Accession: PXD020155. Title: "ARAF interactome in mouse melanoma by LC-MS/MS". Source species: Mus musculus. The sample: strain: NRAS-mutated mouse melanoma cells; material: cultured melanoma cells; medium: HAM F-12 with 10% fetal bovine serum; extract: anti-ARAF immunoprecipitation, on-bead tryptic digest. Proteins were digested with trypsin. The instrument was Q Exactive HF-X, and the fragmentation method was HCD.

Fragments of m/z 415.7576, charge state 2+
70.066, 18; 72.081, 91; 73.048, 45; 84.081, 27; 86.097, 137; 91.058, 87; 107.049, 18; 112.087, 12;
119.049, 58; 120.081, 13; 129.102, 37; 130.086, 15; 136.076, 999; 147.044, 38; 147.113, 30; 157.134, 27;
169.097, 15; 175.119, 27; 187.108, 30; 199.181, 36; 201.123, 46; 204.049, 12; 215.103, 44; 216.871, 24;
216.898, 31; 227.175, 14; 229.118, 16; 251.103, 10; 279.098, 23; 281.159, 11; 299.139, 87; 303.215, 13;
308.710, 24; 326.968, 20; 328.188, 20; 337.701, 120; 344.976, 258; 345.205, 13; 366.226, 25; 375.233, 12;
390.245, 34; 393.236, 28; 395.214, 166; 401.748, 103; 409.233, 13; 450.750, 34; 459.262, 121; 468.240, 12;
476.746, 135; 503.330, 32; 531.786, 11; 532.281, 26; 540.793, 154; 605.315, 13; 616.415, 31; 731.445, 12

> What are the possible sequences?
VDLLSRK [confident]

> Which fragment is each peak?
imm L/I at 86.097, imm V at 72.081, b2 at 215.103, y1-H2O at 129.102, y3 at 390.245, y4 at 503.330, y5 at 616.415, y1 at 147.113, a2 at 187.108, imm K-NH3 at 84.081, y6 2+ at 366.226, y5 2+ at 308.710, b3 at 328.188, y1-NH3 at 130.086, y2 at 303.215, imm R-NH3 at 112.087, y6 at 731.445

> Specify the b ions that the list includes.
b2 and b3.